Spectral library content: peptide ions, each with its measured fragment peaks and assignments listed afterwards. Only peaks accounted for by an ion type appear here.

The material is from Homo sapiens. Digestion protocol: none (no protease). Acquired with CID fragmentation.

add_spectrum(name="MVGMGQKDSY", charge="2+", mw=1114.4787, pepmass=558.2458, data=[
    (203.122, 2087, "a2"),
    (231.116, 1774, "b2"),
    (269.113, 670, "y2"),
    (288.138, 1901, "b3"),
    (391.183, 590, "a4"),
    (419.178, 759, "b4"),
    (424.195, 255, "b8++"),
    (443.194, 376, "y8++"),
    (458.706, 453, "b9-H2O++"),
    (459.202, 307, "b9-NH3++"),
    (467.711, 1130, "b9++"),
    (476.204, 237, "b5"),
    (483.723, 247, "y9-H2O++"),
    (492.727, 651, "y9++"),
    (512.236, 820, "y4"),
    (549.242, 4565, "parent-H2O++"),
    (587.232, 208, "b6-NH3"),
    (604.254, 457, "b6"),
    (640.288, 562, "y5"),
    (679.306, 274, "y6-H2O"),
    (697.315, 4709, "y6"),
    (732.352, 363, "b7"),
    (828.357, 695, "y7"),
    (847.383, 1121, "b8"),
    (867.372, 745, "y8-H2O"),
    (885.378, 10000, "y8"),
    (934.412, 2478, "b9"),
    (984.439, 498, "y9")
])
Reliability: 0.99

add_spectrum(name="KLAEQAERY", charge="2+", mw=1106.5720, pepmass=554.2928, data=[
    (338.182, 1166, "y2"),
    (424.254, 780, "b4-H2O"),
    (463.754, 2098, "b8++"),
    (467.225, 1141, "y3"),
    (538.262, 1899, "y4"),
    (545.285, 1220, "parent-H2O++"),
    (545.784, 4644, "parent-NH3++"),
    (666.321, 2805, "y5"),
    (770.401, 518, "b7"),
    (795.358, 2705, "y6"),
    (866.399, 10000, "y7"),
    (979.481, 4917, "y8")
])
Reliability: 0.99

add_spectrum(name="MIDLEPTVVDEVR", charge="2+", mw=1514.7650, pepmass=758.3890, data=[
    (360.158, 1083, "b3"),
    (445.244, 434, "a4"),
    (473.240, 580, "b4"),
    (518.252, 639, "y4"),
    (574.284, 508, "a5"),
    (602.284, 3032, "b5"),
    (617.320, 793, "y5"),
    (716.390, 1937, "y6"),
    (899.448, 859, "b8"),
    (914.493, 10000, "y8"),
    (998.512, 496, "b9"),
    (1043.534, 2122, "y9"),
    (1271.646, 1044, "y11")
])
Reliability: 0.99

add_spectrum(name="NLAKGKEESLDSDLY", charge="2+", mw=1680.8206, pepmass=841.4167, data=[
    (299.171, 1428, "b3"),
    (318.092, 489, "int. DSD"),
    (431.178, 1242, "int. LDSD"),
    (593.311, 2194, "b11++"),
    (612.382, 679, "b6"),
    (627.817, 722, "b12-H2O++"),
    (636.822, 685, "b12++"),
    (637.319, 1046, "b12++ 13C"),
    (685.332, 1335, "b13-H2O++"),
    (685.824, 1156, "b13-NH3++"),
    (694.339, 10000, "b13++"),
    (727.854, 2590, "y13++"),
    (741.422, 753, "b7"),
    (741.873, 1309, "b14-H2O++"),
    (742.373, 2411, "b14-NH3++"),
    (750.883, 5957, "b14++"),
    (832.407, 1381, "parent-H2O++"),
    (832.909, 3167, "parent-NH3++"),
    (870.465, 1713, "b8"),
    (1053.544, 637, "b10-NH3"),
    (1070.592, 2761, "b10"),
    (1185.602, 2695, "b11"),
    (1255.572, 3020, "y11"),
    (1383.687, 923, "y12"),
    (1387.669, 677, "b13"),
    (1454.714, 1172, "y13")
])
Reliability: 0.99

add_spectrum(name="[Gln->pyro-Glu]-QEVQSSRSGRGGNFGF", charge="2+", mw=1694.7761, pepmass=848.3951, data=[
    (340.151, 1426, "b3"),
    (370.182, 633, "y3"),
    (376.161, 902, "int. GGNF"),
    (549.773, 1547, "b10++"),
    (555.245, 633, "b5"),
    (606.292, 967, "y12-NH3++"),
    (614.793, 632, "y12++"),
    (663.809, 1550, "b13++"),
    (719.851, 1265, "y14-NH3++"),
    (728.359, 9117, "y14++"),
    (737.349, 1126, "b14++"),
    (754.363, 920, "y7"),
    (757.334, 811, "b15-NH3++"),
    (765.857, 3664, "b15++"),
    (798.372, 3460, "b7"),
    (811.381, 2714, "y8"),
    (839.388, 10000, "parent-H2O++"),
    (885.415, 772, "b8"),
    (898.417, 6014, "y9"),
    (1037.502, 2127, "y10-NH3"),
    (1081.499, 2549, "b10-NH3"),
    (1124.517, 2782, "y11-NH3"),
    (1138.526, 652, "b11-NH3"),
    (1194.542, 1116, "b12-H2O"),
    (1195.526, 2751, "b12-NH3"),
    (1211.549, 4936, "y12-NH3"),
    (1309.587, 4431, "b13-NH3")
])
Reliability: 0.99